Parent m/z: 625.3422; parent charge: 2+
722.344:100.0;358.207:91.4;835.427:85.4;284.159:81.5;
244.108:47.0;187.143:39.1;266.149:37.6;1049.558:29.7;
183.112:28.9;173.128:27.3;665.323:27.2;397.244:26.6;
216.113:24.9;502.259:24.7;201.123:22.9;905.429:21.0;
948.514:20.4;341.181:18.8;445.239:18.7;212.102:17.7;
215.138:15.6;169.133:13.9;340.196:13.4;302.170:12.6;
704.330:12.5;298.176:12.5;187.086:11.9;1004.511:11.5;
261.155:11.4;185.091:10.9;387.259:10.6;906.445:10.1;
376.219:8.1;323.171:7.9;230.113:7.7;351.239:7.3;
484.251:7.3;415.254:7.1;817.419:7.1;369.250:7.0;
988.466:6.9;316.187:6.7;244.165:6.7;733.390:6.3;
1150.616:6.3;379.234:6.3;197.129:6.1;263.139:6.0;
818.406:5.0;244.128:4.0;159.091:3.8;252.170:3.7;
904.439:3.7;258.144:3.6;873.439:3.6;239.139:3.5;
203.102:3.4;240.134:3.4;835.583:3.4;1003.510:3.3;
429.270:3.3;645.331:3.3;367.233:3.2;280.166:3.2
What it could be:
1. VTTIIGYGSPNK | 0.50
2. VTTLIGYGSPNK | 0.50
The sequence fits with Ile and with Leu.
Assigned peaks, assuming the first:
722.344:100.0 y(7);358.207:91.4 y(3);835.427:85.4 y(8);284.159:81.5 b(3)-H2O;
244.108:47.0 ?;187.143:39.1 int. TI-CO;266.149:37.6 ?;1049.558:29.7 y(10);
183.112:28.9 b(2)-H2O;173.128:27.3 a(2);665.323:27.2 y(6);397.244:26.6 b(4)-H2O;
216.113:24.9 ?;502.259:24.7 y(5);201.123:22.9 b(2);905.429:21.0 ?;
948.514:20.4 y(9);341.181:18.8 y(3)-NH3;445.239:18.7 y(4);212.102:17.7 int. PN;
215.138:15.6 int. TI;169.133:13.9 ?;340.196:13.4 y(3)-H2O;302.170:12.6 b(3);
704.330:12.5 y(7)-H2O;298.176:12.5 int. TTI-H2O;187.086:11.9 ?;1004.511:11.5 ?;
261.155:11.4 y(2);185.091:10.9 int. SP;387.259:10.6 a(4);906.445:10.1 ?;
376.219:8.1 ?;323.171:7.9 ?;230.113:7.7 ?;351.239:7.3 ?;
484.251:7.3 y(5)-H2O;415.254:7.1 b(4);817.419:7.1 y(8)-H2O;369.250:7.0 ?;
988.466:6.9 ?;316.187:6.7 int. TTI;244.165:6.7 ?;733.390:6.3 ?;
1150.616:6.3 y(11);379.234:6.3 ?;197.129:6.1 int. TI-H2O;263.139:6.0 ?;
818.406:5.0 y(8)-NH3;244.128:4.0 y(2)-NH3;159.091:3.8 ?;252.170:3.7 ?;
904.439:3.7 ?;258.144:3.6 ?;873.439:3.6 ?;239.139:3.5 ?;
203.102:3.4 int. TT;240.134:3.4 ?;835.583:3.4 ?;1003.510:3.3 ?;
429.270:3.3 int. TTII;645.331:3.3 ?;367.233:3.2 ?;280.166:3.2 ?

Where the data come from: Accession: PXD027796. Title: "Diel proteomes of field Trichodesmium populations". Sample details: organism: Trichodesmium; material: colonies of mixed morphology; setting: open ocean surface, subtropical Atlantic; extract: SDS protein extract, tryptic digest. For digestion, trypsin was used. Data were collected on Q Exactive HF.